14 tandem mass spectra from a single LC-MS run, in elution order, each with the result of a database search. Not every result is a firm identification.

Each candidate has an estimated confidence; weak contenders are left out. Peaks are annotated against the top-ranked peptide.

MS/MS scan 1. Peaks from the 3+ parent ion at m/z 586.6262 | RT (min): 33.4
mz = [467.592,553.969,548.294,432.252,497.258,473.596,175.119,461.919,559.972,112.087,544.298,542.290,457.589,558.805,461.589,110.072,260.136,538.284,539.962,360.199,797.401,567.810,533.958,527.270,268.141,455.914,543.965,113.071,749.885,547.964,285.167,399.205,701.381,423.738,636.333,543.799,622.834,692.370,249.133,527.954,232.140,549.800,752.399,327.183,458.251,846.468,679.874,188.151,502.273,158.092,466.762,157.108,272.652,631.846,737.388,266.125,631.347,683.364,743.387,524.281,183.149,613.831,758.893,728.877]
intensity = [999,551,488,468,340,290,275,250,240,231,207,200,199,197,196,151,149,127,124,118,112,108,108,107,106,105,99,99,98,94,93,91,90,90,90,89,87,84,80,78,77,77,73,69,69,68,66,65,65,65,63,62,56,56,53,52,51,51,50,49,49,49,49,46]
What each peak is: imm. H = 110.07; imm. R-NH3 = 112.09; y(1)-H2O = 157.11; y(1)-NH3 = 158.09; y(1) = 175.12; y(2) = 232.14; y(4)^2 = 249.13; b(1) = 260.14; b(3)^2 = 272.65; y(5)^2 = 327.18; y(3) = 360.20; b(6)-H3PO4^2 = 399.21; y(7)-NH3^2 = 423.74; y(7)^2 = 432.25; y(8)-H3PO4^2 = 466.76; y(4) = 497.26; b(3)-NH3 = 527.27; b(3) = 544.30; p-H3PO4^3 = 553.97; y(10)-H3PO4^2 = 558.81; y(5)-NH3 = 636.33; b(12)-H3PO4^2 = 743.39; b(6)-H3PO4 = 797.40; y(7)-NH3 = 846.47
Sequence: (itraq4)-DQRPSS(ph)PIRHQGR
Confidence: 98%

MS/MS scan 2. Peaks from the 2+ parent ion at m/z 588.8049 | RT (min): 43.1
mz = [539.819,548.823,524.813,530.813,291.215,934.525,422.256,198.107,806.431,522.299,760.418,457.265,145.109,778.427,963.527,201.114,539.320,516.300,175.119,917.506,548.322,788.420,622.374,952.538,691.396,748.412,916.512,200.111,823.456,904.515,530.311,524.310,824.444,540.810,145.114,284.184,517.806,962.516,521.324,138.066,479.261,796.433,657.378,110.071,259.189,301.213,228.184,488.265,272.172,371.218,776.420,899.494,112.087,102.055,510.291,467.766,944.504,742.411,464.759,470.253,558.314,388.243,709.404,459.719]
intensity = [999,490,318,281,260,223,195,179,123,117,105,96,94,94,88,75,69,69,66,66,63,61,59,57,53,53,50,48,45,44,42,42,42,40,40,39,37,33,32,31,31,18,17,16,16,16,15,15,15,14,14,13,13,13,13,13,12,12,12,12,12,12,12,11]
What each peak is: imm. R-NH3 = 112.09; whole tag = 145.11; y(1) = 291.22; b(1) = 301.21; b(2)-NH3 = 371.22; b(2) = 388.24; y(2) = 422.26; b(3)-H3PO4 = 457.27; y(3) = 521.32; p-H3PO4^2 = 539.82; b(4)-H3PO4 = 558.31; y(4) = 622.37; b(5)-H3PO4 = 657.38; y(5)-H3PO4 = 691.40; y(6)-H3PO4 = 778.43; b(6)-H3PO4 = 788.42
Sequence: (itraq4)-RSS(ph)TVMK(itraq4)
Confidence: 95%

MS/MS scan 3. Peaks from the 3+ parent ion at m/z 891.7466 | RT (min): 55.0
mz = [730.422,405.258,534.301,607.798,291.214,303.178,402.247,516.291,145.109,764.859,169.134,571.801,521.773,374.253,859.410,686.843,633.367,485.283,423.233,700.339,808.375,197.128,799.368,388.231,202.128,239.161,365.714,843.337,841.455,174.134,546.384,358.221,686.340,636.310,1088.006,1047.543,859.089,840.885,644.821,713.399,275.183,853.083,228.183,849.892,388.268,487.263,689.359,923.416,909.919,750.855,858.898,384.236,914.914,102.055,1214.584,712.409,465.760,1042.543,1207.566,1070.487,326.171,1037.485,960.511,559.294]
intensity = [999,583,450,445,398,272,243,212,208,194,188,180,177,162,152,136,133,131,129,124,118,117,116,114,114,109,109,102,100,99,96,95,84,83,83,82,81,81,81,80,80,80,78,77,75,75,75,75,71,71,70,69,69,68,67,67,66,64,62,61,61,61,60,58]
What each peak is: imm. E = 102.06; whole tag = 145.11; int(PV-CO) = 169.13; a(1) = 174.13; int(PV) = 197.13; b(1) = 202.13; a(2) = 275.18; y(1) = 291.21; b(2) = 303.18; int(EPV) = 326.17; y(5)^2 = 365.71; a(3) = 374.25; b(3)-H2O = 384.24; y(2)-NH3 = 388.23; b(3) = 402.25; y(2) = 405.26; b(7)^2 = 423.23; b(4)-H2O = 485.28; b(8)^2 = 487.26; y(3)-H2O = 516.29; b(9)-H3PO4^2 = 521.77; y(3) = 534.30; b(11)-H3PO4^2 = 607.80; y(4) = 633.37; b(12)-H3PO4^2 = 636.31; b(6) = 689.36; b(13)-H3PO4^2 = 700.34; y(5)-H2O = 712.41; y(5)-NH3 = 713.40; y(5) = 730.42; b(14)-H3PO4^2 = 764.86; b(15)-H3PO4^2 = 808.38; y(6)-H2O = 841.46; b(16)-H3PO4^2 = 858.90; p-H3PO4^3 = 859.09; b(17)-H3PO4^2 = 923.42; y(7) = 960.51; b(9)-H3PO4 = 1042.54; y(8) = 1047.54; b(11)-H3PO4 = 1214.58
Sequence: (itraq4)-GTVTGERQS(ph)GDGQESTEPVENK(itraq4)
Confidence: 99%

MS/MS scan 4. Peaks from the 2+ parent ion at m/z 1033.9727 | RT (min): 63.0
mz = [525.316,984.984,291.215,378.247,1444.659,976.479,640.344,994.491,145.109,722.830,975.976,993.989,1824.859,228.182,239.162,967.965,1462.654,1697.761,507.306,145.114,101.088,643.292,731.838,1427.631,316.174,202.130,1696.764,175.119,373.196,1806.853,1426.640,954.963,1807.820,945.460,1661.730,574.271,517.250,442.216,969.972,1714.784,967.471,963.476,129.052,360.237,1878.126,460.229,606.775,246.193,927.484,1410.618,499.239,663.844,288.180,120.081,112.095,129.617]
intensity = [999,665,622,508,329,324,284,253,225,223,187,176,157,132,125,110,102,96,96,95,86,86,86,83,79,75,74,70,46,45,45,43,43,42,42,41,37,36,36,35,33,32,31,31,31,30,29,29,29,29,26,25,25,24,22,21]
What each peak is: imm. F = 120.08; whole tag = 145.11; b(1) = 202.13; a(2) = 288.18; y(1) = 291.22; b(2) = 316.17; y(2)-H2O = 360.24; b(3) = 373.20; y(2) = 378.25; b(4)-H2O = 442.22; b(4) = 460.23; b(5)-H2O = 499.24; y(3)-H2O = 507.31; b(5) = 517.25; y(3) = 525.32; b(6) = 574.27; y(4) = 640.34; b(7)-H3PO4 = 643.29; y(10)^2 = 663.84; b(14)-H3PO4^2 = 722.83; y(7) = 927.48; p-H3PO4^2 = 984.98; b(14)-H3PO4 = 1444.66
Sequence: (itraq4)-GNGSGGS(ph)RENSTVDFSK(itraq4)
Confidence: 98%

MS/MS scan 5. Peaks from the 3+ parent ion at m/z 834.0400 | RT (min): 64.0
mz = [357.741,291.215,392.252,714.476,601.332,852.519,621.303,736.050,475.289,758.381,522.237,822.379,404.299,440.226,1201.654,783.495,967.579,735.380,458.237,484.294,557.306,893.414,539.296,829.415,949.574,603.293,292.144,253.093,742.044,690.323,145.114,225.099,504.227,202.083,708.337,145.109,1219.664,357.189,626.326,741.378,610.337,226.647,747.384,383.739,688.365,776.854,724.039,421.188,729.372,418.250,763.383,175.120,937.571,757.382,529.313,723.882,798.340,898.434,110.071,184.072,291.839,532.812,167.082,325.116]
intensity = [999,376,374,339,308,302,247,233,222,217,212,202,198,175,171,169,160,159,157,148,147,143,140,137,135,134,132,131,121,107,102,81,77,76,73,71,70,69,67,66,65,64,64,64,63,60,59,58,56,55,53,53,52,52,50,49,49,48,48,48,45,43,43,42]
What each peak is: whole tag = 145.11; int(SN-H2O) = 184.07; int(SN) = 202.08; y(1) = 291.22; b(1) = 292.14; b(2)-CH4SO = 357.19; y(5)^2 = 357.74; y(6)-H3PO4^2 = 392.25; y(2) = 404.30; b(2) = 421.19; b(3)-CH4SO = 458.24; y(8)-H3PO4^2 = 484.29; b(3)-H2O = 504.23; b(3) = 522.24; b(4)-CH4SO = 557.31; b(4)-H2O = 603.29; b(4) = 621.30; b(5)-H2O = 690.32; b(5) = 708.34; y(5) = 714.48; b(6)-CH4SO = 758.38; y(6)-H3PO4 = 783.50; b(6) = 822.38; b(7)-CH4SO = 829.42; b(7) = 893.41; y(8)-H3PO4 = 967.58
Sequence: (itraq4)-M(ox)ETVSNASS(ph)SSNPSS(ph)PGRIK(itraq4)
Confidence: 25%
Runners-up: (itraq4)-M(ox)ETVSNASSS(ph)SNPSS(ph)PGRIK(itraq4), 25%; (itraq4)-M(ox)ETVSNASSSS(ph)NPSS(ph)PGRIK(itraq4), 25%; (itraq4)-M(ox)ETVSNAS(ph)SSSNPSS(ph)PGRIK(itraq4), 20%

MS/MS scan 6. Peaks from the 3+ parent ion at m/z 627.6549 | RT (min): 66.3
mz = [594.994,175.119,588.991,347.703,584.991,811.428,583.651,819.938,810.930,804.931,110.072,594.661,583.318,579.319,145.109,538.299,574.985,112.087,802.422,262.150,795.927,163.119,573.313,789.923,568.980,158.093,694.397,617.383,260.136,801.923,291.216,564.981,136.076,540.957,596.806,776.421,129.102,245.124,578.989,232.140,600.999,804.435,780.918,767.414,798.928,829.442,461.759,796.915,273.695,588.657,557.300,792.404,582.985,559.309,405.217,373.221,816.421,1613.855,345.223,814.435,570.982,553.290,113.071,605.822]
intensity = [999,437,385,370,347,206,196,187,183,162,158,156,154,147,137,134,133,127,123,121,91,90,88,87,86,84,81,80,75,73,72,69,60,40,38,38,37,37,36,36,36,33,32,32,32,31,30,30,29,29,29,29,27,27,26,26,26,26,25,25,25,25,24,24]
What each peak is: imm. R-NH3 = 112.09; imm. Y = 136.08; whole tag = 145.11; y(1)-NH3 = 158.09; y(1) = 175.12; b(1) = 232.14; y(2)-NH3 = 245.12; y(2) = 262.15; y(5)^2 = 347.70; y(6)^2 = 405.22; y(7)^2 = 461.76; y(4) = 538.30; p-H3PO4^3 = 594.99; y(11)-H3PO4^2 = 596.81; y(5) = 694.40; y(13)-H3PO4^2 = 776.42; y(6)-NH3 = 792.40; b(13)-H3PO4^2 = 804.93
Sequence: (itraq4)-SSK(itraq4)GGS(ph)SLDRLYSR
Confidence: 45%
Runners-up: (itraq4)-SSK(itraq4)GGSS(ph)LDRLYSR, 40%; (itraq4)-SS(ph)K(itraq4)GGSSLDRLYSR, 15%

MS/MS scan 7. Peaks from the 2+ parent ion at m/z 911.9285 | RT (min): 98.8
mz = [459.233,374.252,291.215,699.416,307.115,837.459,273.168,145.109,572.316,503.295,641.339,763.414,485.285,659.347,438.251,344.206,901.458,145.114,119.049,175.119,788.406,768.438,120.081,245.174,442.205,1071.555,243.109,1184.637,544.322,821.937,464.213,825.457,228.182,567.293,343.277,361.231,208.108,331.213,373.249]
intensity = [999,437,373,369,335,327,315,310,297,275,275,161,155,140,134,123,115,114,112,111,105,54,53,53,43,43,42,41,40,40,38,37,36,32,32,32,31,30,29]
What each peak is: imm. F = 120.08; whole tag = 145.11; a(1) = 245.17; b(1) = 273.17; y(1) = 291.22; b(2) = 344.21; y(2)-CH4SO = 374.25; y(2) = 438.25; b(3)-NH3 = 442.21; b(3) = 459.23; y(3)-CH4SO = 503.30; a(4) = 544.32; y(3) = 567.29; b(4) = 572.32; b(5)-H2O = 641.34; b(5) = 659.35; y(5)-CH4SO = 699.42; y(5) = 763.41; b(6)-H2O = 788.41
Sequence: (itraq4)-QADLSFSS(ph)PVEM(ox)K(itraq4)
Confidence: 75%
Runners-up: (itraq4)-QADLSFS(ph)SPVEM(ox)K(itraq4), 20%

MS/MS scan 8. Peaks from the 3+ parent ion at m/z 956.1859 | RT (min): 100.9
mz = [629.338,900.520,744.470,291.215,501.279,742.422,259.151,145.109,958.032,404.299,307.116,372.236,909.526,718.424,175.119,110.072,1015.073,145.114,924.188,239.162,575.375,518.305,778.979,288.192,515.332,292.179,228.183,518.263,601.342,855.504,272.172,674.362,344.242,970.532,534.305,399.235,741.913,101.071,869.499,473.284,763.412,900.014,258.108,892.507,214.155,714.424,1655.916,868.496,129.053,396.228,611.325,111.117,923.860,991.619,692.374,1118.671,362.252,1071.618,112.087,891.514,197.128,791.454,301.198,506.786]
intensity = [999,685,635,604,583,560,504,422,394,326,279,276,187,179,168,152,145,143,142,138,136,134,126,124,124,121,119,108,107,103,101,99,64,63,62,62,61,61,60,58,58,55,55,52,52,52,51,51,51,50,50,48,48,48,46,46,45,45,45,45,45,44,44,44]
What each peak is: imm. Q = 101.07; whole tag = 145.11; int(EQ) = 258.11; b(1) = 259.15; y(1) = 291.22; a(2) = 344.24; b(2) = 372.24; y(2) = 404.30; a(3) = 473.28; b(3) = 501.28; y(3)-H2O = 515.33; a(4) = 601.34; b(4)-H2O = 611.33; b(4) = 629.34; a(5) = 714.42; y(5) = 718.42; b(5) = 742.42; y(9)^2 = 744.47; y(10)-H3PO4^2 = 778.98; b(6) = 855.50; y(13)-H3PO4^2 = 900.52; y(7) = 1118.67
Sequence: (itraq4)-NLEQILNGGES(ph)PK(itraq4)QK(itraq4)GQEIK(itraq4)
Confidence: 99%

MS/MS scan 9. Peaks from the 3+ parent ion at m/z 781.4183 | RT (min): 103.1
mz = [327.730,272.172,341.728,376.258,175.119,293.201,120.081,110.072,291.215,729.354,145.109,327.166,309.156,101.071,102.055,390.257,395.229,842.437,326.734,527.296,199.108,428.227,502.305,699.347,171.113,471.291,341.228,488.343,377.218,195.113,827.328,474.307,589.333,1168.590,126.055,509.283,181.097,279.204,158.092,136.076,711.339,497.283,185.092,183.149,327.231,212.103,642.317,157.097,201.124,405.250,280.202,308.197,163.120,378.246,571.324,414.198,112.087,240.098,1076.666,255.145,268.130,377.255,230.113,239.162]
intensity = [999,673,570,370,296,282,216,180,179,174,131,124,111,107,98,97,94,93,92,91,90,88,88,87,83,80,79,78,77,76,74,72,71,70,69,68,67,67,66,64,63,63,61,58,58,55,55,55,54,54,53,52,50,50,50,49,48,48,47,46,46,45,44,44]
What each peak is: imm. Q = 101.07; imm. R-NH3 = 112.09; whole tag = 145.11; y(1)-NH3 = 158.09; y(1) = 175.12; y(2)-NH3 = 255.15; y(2) = 272.17; b(3)^2 = 293.20; int(PPI) = 308.20; int(PTQ-H2O) = 309.16; int(PTQ) = 327.17; b(4)^2 = 341.73; b(5)^2 = 390.26; int(PPIS) = 395.23; int(PPPI) = 405.25; int(SPTQ) = 414.20; y(4)-H3PO4 = 428.23; b(2) = 488.34; int(PPPPI) = 502.31; y(5)-H3PO4 = 527.30; int(PPPPIS) = 589.33; y(6)-H3PO4 = 642.32; y(7)-H3PO4 = 729.35; y(7) = 827.33; y(8)-H3PO4 = 842.44; b(8) = 1076.67; y(11)-H3PO4 = 1168.59
Sequence: (itraq4)-K(itraq4)APPPPISPTQLSDVSS(ph)PR
Confidence: 90%
Runners-up: (itraq4)-K(itraq4)APPPPISPTQLSDVS(ph)SPR, 10%

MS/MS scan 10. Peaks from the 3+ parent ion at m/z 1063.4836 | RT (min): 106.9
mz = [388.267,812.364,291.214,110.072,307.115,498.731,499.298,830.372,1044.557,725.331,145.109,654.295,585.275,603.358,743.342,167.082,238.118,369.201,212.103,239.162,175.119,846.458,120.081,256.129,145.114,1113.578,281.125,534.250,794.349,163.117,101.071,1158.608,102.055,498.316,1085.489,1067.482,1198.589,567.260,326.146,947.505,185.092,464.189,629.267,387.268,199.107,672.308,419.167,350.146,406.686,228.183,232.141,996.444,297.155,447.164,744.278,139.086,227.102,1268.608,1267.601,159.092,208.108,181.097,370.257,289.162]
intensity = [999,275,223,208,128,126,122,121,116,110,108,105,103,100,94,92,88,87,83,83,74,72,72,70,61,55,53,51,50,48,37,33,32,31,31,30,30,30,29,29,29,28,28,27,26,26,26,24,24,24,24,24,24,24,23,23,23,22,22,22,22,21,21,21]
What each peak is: imm. Q = 101.07; imm. E = 102.06; imm. H = 110.07; whole tag = 145.11; imm. W = 159.09; int(SP-H2O) = 167.08; int(PT-H2O) = 181.10; int(SP) = 185.09; int(PT) = 199.11; int(PN) = 212.10; b(1) = 232.14; int(ASP-H2O) = 238.12; int(ASP) = 256.13; y(1) = 291.21; int(PNN) = 326.15; b(2) = 369.20; y(2)-H2O = 370.26; y(2) = 388.27; b(7)-H2O^2 = 406.69; y(3)-H2O = 498.32; b(9)-H2O^2 = 498.73; y(3)-NH3 = 499.30; b(10)-H2O^2 = 534.25; b(4)-H2O = 567.26; b(4) = 585.28; y(4) = 603.36; b(5)-H2O = 654.30; b(5) = 672.31; b(6)-H2O = 725.33; b(6) = 743.34; b(7)-H2O = 812.36; b(7) = 830.37; y(6) = 846.46; y(7) = 947.51; b(9)-H2O = 996.44; y(8) = 1044.56; b(10)-H2O = 1067.48; b(10) = 1085.49; y(9)-H3PO4 = 1113.58; b(11) = 1198.59; b(12)-H2O = 1267.60; b(12)-H2O isotope = 1268.61
Sequence: (itraq4)-SHSESASPSALSSS(ph)PNNLS(ph)PTGWSQPK(itraq4)
Confidence: 35%
Runners-up: (itraq4)-SHSESASPS(ph)ALSSSPNNLS(ph)PTGWSQPK(itraq4), 20%; (itraq4)-SHSESAS(ph)PSALSSSPNNLS(ph)PTGWSQPK(itraq4), 15%; (itraq4)-SHSESASPSALS(ph)SSPNNLS(ph)PTGWSQPK(itraq4), 10%; another sequence or form, 20%

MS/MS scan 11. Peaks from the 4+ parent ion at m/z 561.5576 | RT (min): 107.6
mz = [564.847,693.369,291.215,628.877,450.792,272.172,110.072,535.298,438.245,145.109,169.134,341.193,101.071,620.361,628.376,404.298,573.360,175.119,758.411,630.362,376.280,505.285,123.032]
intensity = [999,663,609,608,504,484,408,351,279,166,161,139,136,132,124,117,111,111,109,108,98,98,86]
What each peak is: imm. Q = 101.07; whole tag = 145.11; y(1) = 175.12; y(2) = 272.17; y(3)-H3PO4 = 341.19; y(4)-H3PO4 = 438.25; b(5)^2 = 450.79; y(5)-H3PO4 = 535.30; b(7)^2 = 564.85; b(8)-NH3^2 = 620.36; b(4) = 628.38; b(8)^2 = 628.88; int(EK(itraq4)LD) = 630.36; y(7)-H3PO4 = 693.37
Sequence: (itraq4)-ILQEK(itraq4)LDQPVSAPPS(ph)PR
Confidence: 99%

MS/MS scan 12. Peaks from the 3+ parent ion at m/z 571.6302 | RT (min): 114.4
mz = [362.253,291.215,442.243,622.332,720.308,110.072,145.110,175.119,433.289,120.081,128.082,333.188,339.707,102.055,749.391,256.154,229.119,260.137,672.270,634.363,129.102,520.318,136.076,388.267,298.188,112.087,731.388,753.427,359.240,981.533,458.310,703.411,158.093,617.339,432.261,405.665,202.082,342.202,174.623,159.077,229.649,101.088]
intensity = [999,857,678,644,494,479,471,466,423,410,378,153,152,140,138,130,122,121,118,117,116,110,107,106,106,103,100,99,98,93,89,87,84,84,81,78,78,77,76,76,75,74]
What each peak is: whole tag = 145.11; int(SA) = 159.08; int(NS) = 202.08; int(LD) = 229.12; b(1) = 260.14; y(1) = 291.22; int(LLD) = 342.20; y(2) = 362.25; y(3) = 433.29; b(3)-H3PO4 = 442.24; y(4) = 520.32; y(5)-NH3 = 617.34; y(5) = 634.36; b(5)-H2O = 720.31; y(6) = 749.39; b(6)-H3PO4 = 753.43; b(8)-H3PO4 = 981.53
Sequence: (itraq4)-DLS(ph)PTLLDNSAAK(itraq4)
Confidence: 99%

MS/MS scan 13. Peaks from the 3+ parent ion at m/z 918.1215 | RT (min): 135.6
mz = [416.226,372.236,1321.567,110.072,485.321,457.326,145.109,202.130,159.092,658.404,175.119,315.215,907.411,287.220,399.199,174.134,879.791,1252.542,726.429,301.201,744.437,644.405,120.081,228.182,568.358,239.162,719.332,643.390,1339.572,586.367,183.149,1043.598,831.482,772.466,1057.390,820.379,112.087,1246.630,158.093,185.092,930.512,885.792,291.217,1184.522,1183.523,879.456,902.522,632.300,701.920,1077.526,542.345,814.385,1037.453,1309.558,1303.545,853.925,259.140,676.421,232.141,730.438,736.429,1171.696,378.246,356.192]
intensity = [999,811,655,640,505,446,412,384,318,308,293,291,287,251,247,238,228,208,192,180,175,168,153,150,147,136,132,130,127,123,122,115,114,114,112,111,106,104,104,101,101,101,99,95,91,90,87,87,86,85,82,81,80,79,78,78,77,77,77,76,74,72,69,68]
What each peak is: imm. R-NH3 = 112.09; imm. F = 120.08; whole tag = 145.11; y(1)-NH3 = 158.09; imm. W = 159.09; a(1) = 174.13; y(1) = 175.12; int(PS) = 185.09; b(1) = 202.13; y(2) = 232.14; a(2) = 287.22; b(2) = 315.22; b(3) = 372.24; y(4)-NH3 = 399.20; y(4) = 416.23; a(4) = 457.33; b(4) = 485.32; b(5)-H2O = 568.36; b(5) = 586.37; y(6) = 632.30; b(6) = 643.39; b(10)^2 = 658.40; b(11)^2 = 701.92; y(7) = 719.33; b(7)-H2O = 726.43; b(12)-H3PO4^2 = 736.43; b(7) = 744.44; y(8) = 820.38; a(8) = 902.52; y(9) = 907.41; b(8) = 930.51; b(9) = 1043.60; y(11) = 1183.52; y(11) isotope = 1184.52; y(12)-H3PO4 = 1252.54; y(13)-H3PO4 = 1339.57
Sequence: (itraq4)-GLGLTGTWLK(itraq4)SS(ph)FESTSSEPSGR
Confidence: 98%

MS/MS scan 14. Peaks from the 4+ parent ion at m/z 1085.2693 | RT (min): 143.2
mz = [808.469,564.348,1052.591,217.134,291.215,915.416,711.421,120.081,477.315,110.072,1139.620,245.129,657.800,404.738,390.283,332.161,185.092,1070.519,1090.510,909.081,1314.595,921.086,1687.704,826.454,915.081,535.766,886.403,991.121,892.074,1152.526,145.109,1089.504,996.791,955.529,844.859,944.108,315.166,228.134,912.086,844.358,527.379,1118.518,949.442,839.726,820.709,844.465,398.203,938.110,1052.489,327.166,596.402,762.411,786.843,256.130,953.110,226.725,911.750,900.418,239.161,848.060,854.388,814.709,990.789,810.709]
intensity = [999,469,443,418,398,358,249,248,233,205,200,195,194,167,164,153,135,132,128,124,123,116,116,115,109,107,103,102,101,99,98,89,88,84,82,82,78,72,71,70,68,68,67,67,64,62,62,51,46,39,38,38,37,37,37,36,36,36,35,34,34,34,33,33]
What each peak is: imm. H = 110.07; imm. F = 120.08; whole tag = 145.11; int(SP) = 185.09; int(PF-CO) = 217.13; int(IN) = 228.13; y(3)^2 = 239.16; int(PF) = 245.13; y(1) = 291.22; int(NSI) = 315.17; int(SPF) = 332.16; y(2) = 390.28; y(6)^2 = 404.74; y(3) = 477.32; b(3) = 527.38; b(8)-H3PO4^2 = 535.77; y(4) = 564.35; b(4)-H3PO4 = 596.40; b(10)-H3PO4^2 = 657.80; y(5) = 711.42; b(12)-H3PO4^2 = 786.84; y(6) = 808.47; b(6)-H3PO4 = 826.45; b(13)-H3PO4^2 = 844.36; b(13)-H3PO4^2 isotope = 844.86; y(7) = 955.53; y(8) = 1052.59; b(8)-H3PO4 = 1070.52; b(16)-H3PO4^2 = 1089.50; y(9) = 1139.62; b(10)-H3PO4 = 1314.60; b(13)-H3PO4 = 1687.70
Sequence: (itraq4)-RILS(ph)DDEDEDEEDAFK(itraq4)GSHTNSINISPFPFSSVK(itraq4)
Confidence: 99%

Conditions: The sample comes from Mus musculus. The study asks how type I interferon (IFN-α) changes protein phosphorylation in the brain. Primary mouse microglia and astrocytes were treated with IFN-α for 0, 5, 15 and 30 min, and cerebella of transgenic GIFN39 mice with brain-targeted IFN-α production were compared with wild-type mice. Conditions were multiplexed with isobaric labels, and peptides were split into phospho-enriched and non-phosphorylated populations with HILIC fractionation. The sample: material: primary astrocytes; extract: singly phosphorylated peptides; fraction: 2. For digestion, trypsin was used. Mass spectrometer used: Q Exactive.